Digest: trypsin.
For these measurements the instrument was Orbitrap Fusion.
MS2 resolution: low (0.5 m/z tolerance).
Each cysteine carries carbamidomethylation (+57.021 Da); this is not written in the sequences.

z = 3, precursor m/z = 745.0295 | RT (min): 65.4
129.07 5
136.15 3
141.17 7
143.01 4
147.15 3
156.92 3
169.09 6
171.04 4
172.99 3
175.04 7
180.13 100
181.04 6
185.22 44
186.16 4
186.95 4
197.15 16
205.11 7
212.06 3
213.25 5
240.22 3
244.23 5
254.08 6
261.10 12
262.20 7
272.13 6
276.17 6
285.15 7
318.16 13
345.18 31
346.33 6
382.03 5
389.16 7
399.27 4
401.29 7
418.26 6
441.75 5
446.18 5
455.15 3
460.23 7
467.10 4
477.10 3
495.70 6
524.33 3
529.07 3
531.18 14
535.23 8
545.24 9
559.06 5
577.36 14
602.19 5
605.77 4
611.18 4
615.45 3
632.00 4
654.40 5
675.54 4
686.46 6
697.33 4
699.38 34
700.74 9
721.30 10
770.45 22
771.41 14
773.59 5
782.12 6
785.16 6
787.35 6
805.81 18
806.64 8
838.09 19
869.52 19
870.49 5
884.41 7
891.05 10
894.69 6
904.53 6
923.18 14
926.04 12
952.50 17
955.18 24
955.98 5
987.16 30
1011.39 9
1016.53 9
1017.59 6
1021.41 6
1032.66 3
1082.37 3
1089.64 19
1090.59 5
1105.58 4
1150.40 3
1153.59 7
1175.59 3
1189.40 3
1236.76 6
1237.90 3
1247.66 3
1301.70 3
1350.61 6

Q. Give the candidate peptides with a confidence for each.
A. LM[Oxidation]GAGITSDAFHM[Oxidation]VAPAADGLR (prob. 0.99)

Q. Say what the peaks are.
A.
175.04 → y1
345.18 → y3
460.23 → y4
531.18 → y5
699.38 → y7
770.45 → y8
869.52 → y9
1016.53 → y10
1153.59 → y11
577.36 → y11++
686.46 → y13++
787.35 → y15++
838.09 → y16++
923.18 → y18++
987.16 → y20++
261.10 → b2
318.16 → b3
389.16 → b4
446.18 → b5
771.41 → y8 M+1
870.49 → y9 M+1
1017.59 → y10 M+1